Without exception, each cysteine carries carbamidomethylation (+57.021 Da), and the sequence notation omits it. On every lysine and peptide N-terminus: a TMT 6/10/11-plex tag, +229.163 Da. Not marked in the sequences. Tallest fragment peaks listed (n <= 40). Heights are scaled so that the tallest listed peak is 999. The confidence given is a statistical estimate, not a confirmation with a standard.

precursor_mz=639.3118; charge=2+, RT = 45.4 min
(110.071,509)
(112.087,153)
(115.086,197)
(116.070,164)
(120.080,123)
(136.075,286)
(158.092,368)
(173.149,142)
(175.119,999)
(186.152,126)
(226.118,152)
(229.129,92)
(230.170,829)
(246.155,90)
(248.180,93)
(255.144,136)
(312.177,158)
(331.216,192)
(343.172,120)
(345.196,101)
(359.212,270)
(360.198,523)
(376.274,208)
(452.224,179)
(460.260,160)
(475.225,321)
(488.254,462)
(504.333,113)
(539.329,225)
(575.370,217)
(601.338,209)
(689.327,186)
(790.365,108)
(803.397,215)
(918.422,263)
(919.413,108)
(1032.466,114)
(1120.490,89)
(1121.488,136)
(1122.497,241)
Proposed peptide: EEISDDNAR, 99%
Calculated mass: 1276.6098 Da
Precursor mass error: -0.6 ppm
Intensity explained: 60%
Bond coverage: 7 of 8
Measured neutral mass: 1276.609 Da
Fragment ions: y1 at 175.119, y2 at 246.155, y3 at 360.198, y4 at 475.225, y7 at 790.365, y8 at 919.413, b1 at 359.212, b2 at 488.254, b3 at 601.338, b5 at 803.397, b6 at 918.422, b7 at 1032.466, y1-17 at 158.092, y2-17 at 229.129, y3-17 at 343.172, a1 at 331.216, a2 at 460.260, immonium R-17 at 112.087, whole tag at 230.170

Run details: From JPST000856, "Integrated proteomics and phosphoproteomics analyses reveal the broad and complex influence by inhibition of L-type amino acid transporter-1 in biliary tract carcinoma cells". Sample organism: Homo sapiens. Enzyme used for proteolysis: trypsin. Acquisition instrument: Q Exactive.